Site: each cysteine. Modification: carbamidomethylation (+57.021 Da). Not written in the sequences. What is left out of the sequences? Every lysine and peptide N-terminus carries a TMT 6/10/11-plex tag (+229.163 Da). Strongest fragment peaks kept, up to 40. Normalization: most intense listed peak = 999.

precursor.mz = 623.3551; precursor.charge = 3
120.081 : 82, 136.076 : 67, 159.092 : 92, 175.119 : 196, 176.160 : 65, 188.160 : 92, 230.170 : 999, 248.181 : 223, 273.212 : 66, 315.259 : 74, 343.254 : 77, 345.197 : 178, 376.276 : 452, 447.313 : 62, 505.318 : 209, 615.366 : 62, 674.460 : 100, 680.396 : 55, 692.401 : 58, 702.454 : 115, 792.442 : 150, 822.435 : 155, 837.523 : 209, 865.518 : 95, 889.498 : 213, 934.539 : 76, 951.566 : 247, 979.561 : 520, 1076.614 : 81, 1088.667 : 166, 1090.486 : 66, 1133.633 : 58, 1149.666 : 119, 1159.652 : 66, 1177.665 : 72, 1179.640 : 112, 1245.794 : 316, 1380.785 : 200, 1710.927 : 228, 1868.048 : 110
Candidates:
  DKYNPTWEK - very high, 99%
Calculated mass: 1867.0448 Da
Matched intensity: 62%
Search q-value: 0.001
Measured neutral mass: 1867.043 Da
Residues the ladder does not order: none
Marked peaks:
| m/z | ion |
|---|---|
| 376.276 | y1 |
| 505.318 | y2 |
| 792.442 | y4 |
| 889.498 | y5 |
| 345.197 | b1 |
| 702.454 | b2 |
| 865.518 | b3 |
| 979.561 | b4 |
| 1076.614 | b5 |
| 1177.665 | b6 |
| 1159.652 | b6-H2O |
| 674.460 | a2 |
| 837.523 | a3 |
| 951.566 | a4 |
| 1149.666 | a6 |
| 1868.048 | parent |
| 136.076 | imm Y |
| 159.092 | imm W |
| 230.170 | whole tag |

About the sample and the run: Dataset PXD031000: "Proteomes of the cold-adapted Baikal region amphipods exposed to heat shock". Sample details: organism: Eulimnogammarus verrucosus; material: whole body; mixed conditions: heat shock (24.6 °C, 24 h), control 6 °C before and after exposition, pooled reference. Proteins were digested with trypsin. Instrument of acquisition: Q Exactive. Charge deconvolution was applied to those fragments whose charge was readable.